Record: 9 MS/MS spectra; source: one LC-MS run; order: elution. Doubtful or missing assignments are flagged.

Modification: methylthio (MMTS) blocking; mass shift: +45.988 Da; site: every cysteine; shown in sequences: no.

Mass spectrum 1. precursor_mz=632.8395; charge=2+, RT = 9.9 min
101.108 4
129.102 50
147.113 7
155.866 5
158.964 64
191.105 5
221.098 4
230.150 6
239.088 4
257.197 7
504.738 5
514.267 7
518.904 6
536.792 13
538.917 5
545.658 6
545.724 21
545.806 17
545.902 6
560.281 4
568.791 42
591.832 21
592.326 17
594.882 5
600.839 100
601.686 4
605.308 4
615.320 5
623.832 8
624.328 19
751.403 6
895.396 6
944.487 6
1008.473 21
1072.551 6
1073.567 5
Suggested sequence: no confident match
Precursor neutral mass: 1263.664 Da

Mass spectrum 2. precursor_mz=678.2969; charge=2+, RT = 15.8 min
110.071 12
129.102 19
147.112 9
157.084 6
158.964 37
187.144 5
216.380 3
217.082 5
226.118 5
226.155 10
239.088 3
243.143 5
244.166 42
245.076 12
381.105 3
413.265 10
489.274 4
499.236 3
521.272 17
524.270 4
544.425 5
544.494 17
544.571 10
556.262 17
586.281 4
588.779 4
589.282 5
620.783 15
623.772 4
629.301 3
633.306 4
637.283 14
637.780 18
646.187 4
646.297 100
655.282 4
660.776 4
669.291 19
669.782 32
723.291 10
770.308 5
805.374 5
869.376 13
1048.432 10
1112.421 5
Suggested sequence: DENKVDGM[+15.9949]NAPK, carrying a sodium ion in place of a proton (+21.982 Da) at an undetermined site (90%)
Precursor neutral mass: 1354.579 Da
Fragment assignments: 147.11 (y1); 244.17 (y2); 633.31 (y6); 770.31 (y7); 869.38 (y8); 499.24 (y9^2); 556.26 (y10^2); 620.78 (y11^2); 245.08 (b2); 586.28 (b5); 723.29 (b6); 1112.42 (b10); 129.10 (y1-H2O); 226.16 (y2-H2O); 805.37 (y8-CH4SO); 588.78 (y11-CH4SO^2); 1048.43 (b10-CH4SO); 217.08 (a2); 646.30 (precursor-CH4SO^2); 669.29 (precursor-H2O^2); 669.78 (precursor-NH3^2); 589.28 (y11-CH4SO^2+i)

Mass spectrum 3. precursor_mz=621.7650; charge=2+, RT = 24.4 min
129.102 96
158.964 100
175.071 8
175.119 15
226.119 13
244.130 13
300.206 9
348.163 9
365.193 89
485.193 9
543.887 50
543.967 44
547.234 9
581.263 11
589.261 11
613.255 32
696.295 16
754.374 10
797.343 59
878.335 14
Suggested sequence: DSDKTDTDW[+3.9949]R (90%)
Elemental formula: C49H75N15O23
Calculated mass: 1241.5160 Da
Bond coverage: 5 of 9
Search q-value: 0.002
Precursor neutral mass: 1241.515 Da
Fragment assignments: 175.12 (y1); 365.19 (y2); 581.26 (y4); 696.30 (y5); 797.34 (y6); 547.23 (b5); 878.34 (b8); 348.16 (y2-NH3); 175.07 (a2); 613.26 (precursor-NH3^2); 244.13 (int(DK))

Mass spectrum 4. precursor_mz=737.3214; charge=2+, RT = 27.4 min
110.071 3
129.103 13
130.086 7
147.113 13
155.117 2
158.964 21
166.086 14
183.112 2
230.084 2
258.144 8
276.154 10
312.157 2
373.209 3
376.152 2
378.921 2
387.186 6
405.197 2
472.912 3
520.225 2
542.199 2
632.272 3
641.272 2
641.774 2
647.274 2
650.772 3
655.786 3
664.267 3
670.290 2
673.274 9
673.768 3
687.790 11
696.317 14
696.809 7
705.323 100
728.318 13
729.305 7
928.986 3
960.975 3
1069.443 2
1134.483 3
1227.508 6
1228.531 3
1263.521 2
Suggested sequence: VM[+15.9949]EEEGLKDEEK plus a sodium ion in place of a proton (+21.982 Da), site not determined (90%)
Precursor neutral mass: 1472.628 Da
Fragment assignments: 147.11 (y1); 276.15 (y2); 405.20 (y3); 542.20 (y4); 670.29 (y5); 1227.51 (y10); 687.79 (y11^2); 376.15 (b3); 1069.44 (b9); 664.27 (b11^2); 129.10 (y1-H2O); 130.09 (y1-NH3); 258.14 (y2-H2O); 387.19 (y3-H2O); 655.79 (y11-CH4SO^2); 183.11 (b2-CH4SO); 1134.48 (b10-CH4SO); 1263.52 (b11-CH4SO); 705.32 (precursor-CH4SO^2); 728.32 (precursor-H2O^2)

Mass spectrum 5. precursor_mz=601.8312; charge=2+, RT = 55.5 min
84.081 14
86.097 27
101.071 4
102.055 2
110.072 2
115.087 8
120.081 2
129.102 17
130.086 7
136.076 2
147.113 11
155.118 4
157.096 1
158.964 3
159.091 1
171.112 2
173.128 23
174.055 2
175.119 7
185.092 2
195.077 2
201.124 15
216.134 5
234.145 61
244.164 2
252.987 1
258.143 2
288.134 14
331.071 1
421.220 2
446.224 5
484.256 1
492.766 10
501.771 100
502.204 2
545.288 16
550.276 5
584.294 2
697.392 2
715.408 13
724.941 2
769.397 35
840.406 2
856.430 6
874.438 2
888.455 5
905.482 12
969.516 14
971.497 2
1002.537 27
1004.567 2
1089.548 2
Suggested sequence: LSPW[+3.9949]IRPDSK (90%)
Elemental formula: C54H87N15O16
Calculated mass: 1201.6455 Da
Bond coverage: 7 of 9
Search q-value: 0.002
Precursor neutral mass: 1201.648 Da
Fragment assignments: 147.11 (y1); 234.15 (y2); 446.22 (y4); 715.41 (y6); 905.48 (y7); 1002.54 (y8); 501.77 (y8^2); 545.29 (y9^2); 201.12 (b2); 969.52 (b8); 129.10 (y1-H2O); 130.09 (y1-NH3); 216.13 (y2-H2O); 888.46 (y7-NH3); 492.77 (y8-H2O^2); 173.13 (a2); 157.10 (int(SP-CO)); 185.09 (int(SP)); 288.13 (int(PW[+3.9949])); 769.40 (int(PW[+3.9949]IRPD)); 84.08 (Imm-K-NH3); 86.10 (Imm-L/I); 159.09 (Imm-W)

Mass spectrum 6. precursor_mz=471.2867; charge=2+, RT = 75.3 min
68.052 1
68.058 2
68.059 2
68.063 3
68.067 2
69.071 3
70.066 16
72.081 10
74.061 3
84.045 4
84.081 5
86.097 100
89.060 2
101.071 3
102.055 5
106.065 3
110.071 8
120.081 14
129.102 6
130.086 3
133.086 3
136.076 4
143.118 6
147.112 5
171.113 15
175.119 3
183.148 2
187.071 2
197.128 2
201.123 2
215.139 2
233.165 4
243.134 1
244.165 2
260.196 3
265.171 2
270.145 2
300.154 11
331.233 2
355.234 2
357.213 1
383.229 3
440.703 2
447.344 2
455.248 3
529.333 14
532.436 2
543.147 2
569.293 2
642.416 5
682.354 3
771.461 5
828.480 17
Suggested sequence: IGELPTALK (99%)
Elemental formula: C43H76N10O13
Calculated mass: 940.5593 Da
Bond coverage: 7 of 8
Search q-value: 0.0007
Precursor neutral mass: 940.559 Da
Specificity: one end was not made by the enzyme
Fragment assignments: 147.11 (y1); 260.20 (y2); 331.23 (y3); 529.33 (y5); 265.17 (y5^2); 642.42 (y6); 771.46 (y7); 828.48 (y8); 171.11 (b2); 300.15 (b3); 129.10 (y1-H2O); 130.09 (y1-NH3); 143.12 (a2); 187.07 (int(GE)); 215.14 (int(EL-CO)); 243.13 (int(EL)); 270.15 (int(PTA)); 383.23 (int(LPTA)); 70.07 (Imm-P); 74.06 (Imm-T); 84.05 (Imm-E-H2O); 84.08 (Imm-K-NH3); 86.10 (Imm-L/I); 102.06 (Imm-E)

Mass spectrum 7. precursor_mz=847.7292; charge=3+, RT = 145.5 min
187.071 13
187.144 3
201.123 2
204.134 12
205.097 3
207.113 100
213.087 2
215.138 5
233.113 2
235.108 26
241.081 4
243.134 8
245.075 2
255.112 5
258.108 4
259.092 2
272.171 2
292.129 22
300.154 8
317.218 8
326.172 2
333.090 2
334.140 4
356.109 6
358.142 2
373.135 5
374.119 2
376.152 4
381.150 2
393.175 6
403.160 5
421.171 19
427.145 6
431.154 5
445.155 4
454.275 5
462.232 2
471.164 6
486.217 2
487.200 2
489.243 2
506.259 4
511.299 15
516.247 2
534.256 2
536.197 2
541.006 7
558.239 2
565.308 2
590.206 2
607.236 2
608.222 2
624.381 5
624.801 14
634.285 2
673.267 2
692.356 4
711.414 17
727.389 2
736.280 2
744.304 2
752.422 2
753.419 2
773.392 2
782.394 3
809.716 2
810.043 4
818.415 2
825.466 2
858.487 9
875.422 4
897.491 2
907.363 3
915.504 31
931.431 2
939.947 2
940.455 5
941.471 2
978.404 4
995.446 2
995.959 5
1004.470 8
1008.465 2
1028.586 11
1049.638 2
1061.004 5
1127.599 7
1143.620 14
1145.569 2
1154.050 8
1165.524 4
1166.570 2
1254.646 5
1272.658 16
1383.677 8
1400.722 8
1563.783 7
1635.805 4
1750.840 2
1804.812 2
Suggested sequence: SFGEIEEDAYQEDLGFSLGHLGK (99%)
Elemental formula: C113H165N27O40
Calculated mass: 2540.1707 Da
Bond coverage: 20 of 22
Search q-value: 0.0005
Precursor neutral mass: 2540.166 Da
Specificity: one end was not made by the enzyme
Fragment assignments: 204.13 (y2); 317.22 (y3); 454.28 (y4); 511.30 (y5); 624.38 (y6); 711.41 (y7); 858.49 (y8); 915.50 (y9); 1028.59 (y10); 1143.62 (y11); 1272.66 (y12); 1400.72 (y13); 1563.78 (y14); 782.39 (y14^2); 875.42 (y16^2); 939.95 (y17^2); 1004.47 (y18^2); 1061.00 (y19^2); 1154.05 (y21^2); 235.11 (b2); 292.13 (b3); 421.17 (b4); 534.26 (b5); 907.36 (b8); 978.40 (b9); 897.49 (y9-H2O); 1254.65 (y12-H2O); 1383.68 (y13-NH3); 692.36 (y13-NH3^2); 773.39 (y14-H2O^2); 931.43 (y17-NH3^2); 995.96 (y18-NH3^2); 403.16 (b4-H2O); 516.25 (b5-H2O); 207.11 (a2); 393.18 (a4); 506.26 (a5); 187.07 (int(GE)); 201.12 (int(SL)); 205.10 (int(FG)); 215.14 (int(EI-CO)); 241.08 (int(EE-H2O)); 243.13 (int(EI)); 245.08 (int(ED)); 258.11 (int(QE)); 259.09 (int(EE)); 300.15 (int(GEI)); 334.14 (int(FGE)); 356.11 (int(EED-H2O)); 373.14 (int(QED)); 374.12 (int(EED)); 445.16 (int(EEDA)); 486.22 (int(QEDL)); 487.20 (int(IEED)); 536.20 (int(YQED))

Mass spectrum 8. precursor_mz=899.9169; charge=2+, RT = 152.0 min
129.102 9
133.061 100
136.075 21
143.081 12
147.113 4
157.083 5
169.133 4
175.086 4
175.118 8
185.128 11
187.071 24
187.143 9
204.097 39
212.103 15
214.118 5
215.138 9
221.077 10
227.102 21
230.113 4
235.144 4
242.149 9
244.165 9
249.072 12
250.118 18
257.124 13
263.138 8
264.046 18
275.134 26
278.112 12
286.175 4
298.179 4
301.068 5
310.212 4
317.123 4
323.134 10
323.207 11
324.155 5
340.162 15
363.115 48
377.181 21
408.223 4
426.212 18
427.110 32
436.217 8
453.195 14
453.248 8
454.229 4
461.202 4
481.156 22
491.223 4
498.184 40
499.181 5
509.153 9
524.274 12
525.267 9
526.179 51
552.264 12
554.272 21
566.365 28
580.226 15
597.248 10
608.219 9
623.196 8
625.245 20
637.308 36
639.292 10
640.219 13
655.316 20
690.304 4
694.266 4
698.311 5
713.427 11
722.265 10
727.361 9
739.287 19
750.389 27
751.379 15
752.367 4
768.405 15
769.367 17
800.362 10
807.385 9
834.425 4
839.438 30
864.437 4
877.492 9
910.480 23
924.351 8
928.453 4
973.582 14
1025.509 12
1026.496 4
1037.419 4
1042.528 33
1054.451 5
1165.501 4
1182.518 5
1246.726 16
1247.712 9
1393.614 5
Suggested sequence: VCNYVNW[+15.9949]IQQTIAAN (75%)
Precursor neutral mass: 1797.819 Da
Fragment assignments: 133.06 (y1); 204.10 (y2); 275.13 (y3); 249.07 (b2); 363.12 (b3); 526.18 (b4); 625.25 (b5); 739.29 (b6); 1054.45 (b8); 187.07 (y2-NH3); 257.12 (y3-H2O); 1042.53 (y9-H2O); 509.15 (b4-NH3); 608.22 (b5-NH3); 722.27 (b6-NH3); 1037.42 (b8-NH3); 1393.61 (b11-H2O); 221.08 (a2); 498.18 (a4); 597.25 (a5); 286.18 (int(TIA)); 377.18 (int(NYV)); 427.11 (int(CNY)); 491.22 (int(NYVN)); 136.08 (Imm-Y)

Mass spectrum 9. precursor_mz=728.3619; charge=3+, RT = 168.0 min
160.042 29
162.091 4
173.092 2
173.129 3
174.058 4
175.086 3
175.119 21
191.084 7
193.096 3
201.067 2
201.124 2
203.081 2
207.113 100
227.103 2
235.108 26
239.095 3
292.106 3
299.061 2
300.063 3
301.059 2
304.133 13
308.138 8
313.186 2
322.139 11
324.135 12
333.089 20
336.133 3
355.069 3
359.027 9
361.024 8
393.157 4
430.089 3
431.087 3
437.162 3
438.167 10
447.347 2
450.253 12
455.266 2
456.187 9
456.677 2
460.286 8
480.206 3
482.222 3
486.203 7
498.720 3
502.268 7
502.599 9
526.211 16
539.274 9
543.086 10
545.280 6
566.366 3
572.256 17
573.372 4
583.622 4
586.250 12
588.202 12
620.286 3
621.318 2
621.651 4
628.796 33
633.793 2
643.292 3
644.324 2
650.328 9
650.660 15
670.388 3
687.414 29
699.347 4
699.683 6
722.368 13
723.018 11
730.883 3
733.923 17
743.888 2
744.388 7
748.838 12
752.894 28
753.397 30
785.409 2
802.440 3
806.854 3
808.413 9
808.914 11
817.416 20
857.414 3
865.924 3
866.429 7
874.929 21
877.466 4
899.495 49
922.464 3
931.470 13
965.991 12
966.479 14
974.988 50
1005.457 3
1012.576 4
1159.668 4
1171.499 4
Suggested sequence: SFSLDEPPLFIPDNIATIR and a calcium ion in place of two protons (+37.947 Da), position not fixed by the fragments (90%)
Precursor neutral mass: 2182.064 Da
Fragment assignments: 175.12 (y1); 460.29 (y4); 573.37 (y5); 687.41 (y6); 802.44 (y7); 899.50 (y8); 450.25 (y8^2); 1012.58 (y9); 733.92 (y13^2); 817.42 (y14^2); 874.93 (y15^2); 931.47 (y16^2); 621.32 (y16^3); 974.99 (y17^2); 650.33 (y17^3); 699.35 (y18^3); 235.11 (b2); 322.14 (b3); 1171.50 (b10); 670.39 (y6-NH3); 785.41 (y7-NH3); 808.41 (y14-H2O^2); 865.92 (y15-H2O^2); 922.46 (y16-H2O^2); 965.99 (y17-H2O^2); 966.48 (y17-NH3^2); 304.13 (b3-H2O); 207.11 (a2); 173.09 (int(AT)); 173.13 (int(SL-CO)); 201.12 (int(SL)); 455.27 (int(PPLF)); 621.65 (y16^3+i); 650.66 (y17^3+i); 699.68 (y18^3+i); 808.91 (y14-H2O^2+i)

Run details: The sample is from Homo sapiens. The study identifies PHF3 as a reader of the phosphorylated RNA polymerase II C-terminal domain and a regulator of transcription and mRNA stability. This dataset maps the PHF3 interactome: FLAG-tagged PHF3 was transiently expressed in HEK293T cells and immunoprecipitated with anti-FLAG beads, with empty-vector immunoprecipitations as controls, across several independent experiments. Conditions of this sample: strain: HEK293T; material: cells (anti-FLAG immunoprecipitate); time: 48 h after transfection; extract: glycine eluate, trypsin digest. Cleaved with trypsin. Fragment spectra were generated by HCD and measured on Q Exactive.